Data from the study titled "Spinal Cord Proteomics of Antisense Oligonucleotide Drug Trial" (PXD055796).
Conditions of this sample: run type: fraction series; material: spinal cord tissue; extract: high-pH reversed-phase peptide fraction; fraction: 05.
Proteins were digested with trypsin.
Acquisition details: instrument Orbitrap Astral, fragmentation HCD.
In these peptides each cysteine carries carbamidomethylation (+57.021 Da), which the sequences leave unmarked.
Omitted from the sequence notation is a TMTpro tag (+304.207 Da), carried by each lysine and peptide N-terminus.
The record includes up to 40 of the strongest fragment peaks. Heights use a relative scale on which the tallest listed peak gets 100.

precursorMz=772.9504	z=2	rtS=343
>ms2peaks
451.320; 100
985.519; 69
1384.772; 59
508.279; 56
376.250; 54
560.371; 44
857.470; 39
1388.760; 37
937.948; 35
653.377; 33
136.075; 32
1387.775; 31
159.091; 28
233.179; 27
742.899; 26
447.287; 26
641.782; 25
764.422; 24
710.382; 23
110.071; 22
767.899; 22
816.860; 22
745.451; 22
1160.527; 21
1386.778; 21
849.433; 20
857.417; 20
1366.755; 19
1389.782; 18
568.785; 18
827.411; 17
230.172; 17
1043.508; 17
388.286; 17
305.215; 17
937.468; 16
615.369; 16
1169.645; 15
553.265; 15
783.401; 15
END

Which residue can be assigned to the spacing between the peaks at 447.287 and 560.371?
Observed difference: 113.084. Matching residue: leucine or isoleucine (L/I). Residue mass: 113.084.

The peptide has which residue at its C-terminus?
Lysine, K.

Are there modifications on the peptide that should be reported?
The answer is no.

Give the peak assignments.
y1 +K = 451.320; y6 = 985.519; y8 +AI = 1169.645; b1 +A = 376.250; b2 +A = 447.287; b3 +I = 560.371; imm(Y) = 136.075; cleaved tag = 305.215

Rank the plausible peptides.
AAIADYQGK (prob. 90%)

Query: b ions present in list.
b1, b2 and b3.

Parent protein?
Dynein axonemal heavy chain 6 (DNAH6, Q9C0G6), residues 1298 to 1306.

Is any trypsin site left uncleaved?
No missed cleavages.